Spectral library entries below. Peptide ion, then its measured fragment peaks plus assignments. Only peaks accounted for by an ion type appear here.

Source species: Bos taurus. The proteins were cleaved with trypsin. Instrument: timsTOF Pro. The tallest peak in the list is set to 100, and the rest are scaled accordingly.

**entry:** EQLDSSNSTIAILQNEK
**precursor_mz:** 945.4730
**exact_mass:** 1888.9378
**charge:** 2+
#m/z (Th),RelativeIntensity,assignment
373.169,3.9,y3-NH3
403.182,5.3,internal-LDSS
468.208,10.4,b4-H2O
518.264,9.1,y4
555.235,6.5,b5-H2O
556.221,3.9,b5-NH3
631.337,30.6,y5
660.285,6.4,b6
744.420,26.8,y6
815.458,29.9,y7
843.349,6.0,b8-H2O
928.538,6.9,y8
936.966,2.7,precursor-NH3++
1029.584,7.9,y9
1116.622,6.4,y10
1128.515,5.8,b11-H2O
1146.510,2.7,b11
1230.656,3.8,y11
1632.841,11.6,y15
1889.940,100.0,precursor
END
Estimated probability: 0.99